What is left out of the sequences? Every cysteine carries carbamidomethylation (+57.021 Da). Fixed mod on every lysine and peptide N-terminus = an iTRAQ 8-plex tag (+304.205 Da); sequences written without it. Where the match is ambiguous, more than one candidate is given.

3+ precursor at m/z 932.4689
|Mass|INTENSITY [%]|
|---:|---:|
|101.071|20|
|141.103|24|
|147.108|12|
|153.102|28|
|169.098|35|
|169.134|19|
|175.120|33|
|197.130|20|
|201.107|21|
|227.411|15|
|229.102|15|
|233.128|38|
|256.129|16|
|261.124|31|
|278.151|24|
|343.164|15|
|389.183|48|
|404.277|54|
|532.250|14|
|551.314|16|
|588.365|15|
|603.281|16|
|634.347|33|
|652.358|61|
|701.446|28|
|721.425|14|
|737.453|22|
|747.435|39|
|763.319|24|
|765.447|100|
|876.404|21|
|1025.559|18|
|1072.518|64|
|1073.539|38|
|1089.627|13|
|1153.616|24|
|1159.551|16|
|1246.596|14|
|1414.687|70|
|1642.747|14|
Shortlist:
1. VM[Oxidation]TIPYQPMPASSPVICAGGQDR (confident, 99%)
Modifications: oxidation on M2; Chemical formula: C113[13C]7H195N32[15N]O37S3; Precursor error: +3.2 ppm; Matched intensity: 87%; Cleavages seen: 15 of 22; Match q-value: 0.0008; Measured neutral mass: 2794.385 Da; Stretches of unproven order: P5-Y6, P8-M9, P10-A11, P14-V15, G19-D22
Fragment matches:
immonium Q: 101.07
int. PA-28: 141.10
int. PA: 169.10
int. PV-28: 169.13
y(1): 175.12
int. PV: 197.13
int. PM-28: 201.11
int. PM: 229.10
int. PY-28: 233.13
int. PAS: 256.13
int. PY: 261.12
int. PYQ: 389.18
b(1): 404.28
y(5): 532.25
b(2): 551.31
b(3)-64: 588.37
y(6): 603.28
b(3)-18: 634.35
b(3): 652.36
b(4)-64: 701.45
a(4): 737.45
b(4)-18: 747.44
y(7): 763.32
b(4): 765.45
y(8): 876.40
b(6): 1025.56
y(10): 1072.52
b(7)-64: 1089.63
b(7): 1153.62
y(11): 1159.55
y(12): 1246.60
y(14): 1414.69
y(16): 1642.75

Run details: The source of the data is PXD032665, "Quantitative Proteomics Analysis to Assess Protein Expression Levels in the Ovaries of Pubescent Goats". Sampled organism(s): Capra hircus. Conditions of this sample: strain: Anhui white goat; material: ovary; itraq mix: prepubertal and pubertal ovaries. Protein cleavage by trypsin. The experiment used Q Exactive HF as its mass spectrometer.